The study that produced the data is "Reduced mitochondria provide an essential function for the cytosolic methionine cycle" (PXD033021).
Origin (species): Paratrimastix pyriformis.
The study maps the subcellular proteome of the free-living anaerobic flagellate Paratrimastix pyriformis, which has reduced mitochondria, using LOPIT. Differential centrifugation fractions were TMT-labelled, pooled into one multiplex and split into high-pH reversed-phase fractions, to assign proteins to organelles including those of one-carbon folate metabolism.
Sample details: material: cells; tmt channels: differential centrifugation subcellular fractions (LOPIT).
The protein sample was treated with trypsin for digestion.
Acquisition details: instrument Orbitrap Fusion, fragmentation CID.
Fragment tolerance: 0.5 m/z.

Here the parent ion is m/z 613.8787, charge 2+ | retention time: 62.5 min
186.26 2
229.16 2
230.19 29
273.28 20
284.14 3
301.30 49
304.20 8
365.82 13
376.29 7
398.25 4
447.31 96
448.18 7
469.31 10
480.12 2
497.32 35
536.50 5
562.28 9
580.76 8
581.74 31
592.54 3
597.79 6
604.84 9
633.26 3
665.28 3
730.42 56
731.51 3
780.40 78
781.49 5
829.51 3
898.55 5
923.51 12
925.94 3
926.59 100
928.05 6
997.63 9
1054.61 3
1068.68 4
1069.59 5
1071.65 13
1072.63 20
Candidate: (+229.16)-APVPADAK(+229.16)
Confidence: very high, 99%
Modified residues: a TMT 6/10/11-plex tag on the N-terminus and a TMT 6/10/11-plex tag on K8
Chemical formula: C50[13C]8H97N11[15N]2O15
Monoisotopic mass: 1225.7436 Da
Precursor error: -0.6 ppm
Intensity explained: 74%
Backbone bonds with an ion: 7 of 7
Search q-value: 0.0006
Protein: Nucleolar RNA-associated family protein (PAPYR_12486, A0ABQ8U1U5)
Organism: Paratrimastix pyriformis
Order not shown by the fragments: none
Fragment annotation:
186.26 2 none
229.16 2 none
230.19 29 none
273.28 20 a1
284.14 3 none
301.30 49 b1
304.20 8 none
365.82 13 y5(2+)
376.29 7 y1
398.25 4 b2
447.31 96 y2
448.18 7 y2 isotope
469.31 10 a3
480.12 2 none
497.32 35 b3
536.50 5 none
562.28 9 y3
580.76 8 none
581.74 31 none
592.54 3 none
597.79 6 none
604.84 9 parent-18(2+)
633.26 3 y4
665.28 3 b5
730.42 56 y5
731.51 3 y5 isotope
780.40 78 b6
781.49 5 b6 isotope
829.51 3 y6
898.55 5 none
923.51 12 none
925.94 3 none
926.59 100 y7
928.05 6 none
997.63 9 none
1054.61 3 none
1068.68 4 none
1069.59 5 none
1071.65 13 none
1072.63 20 none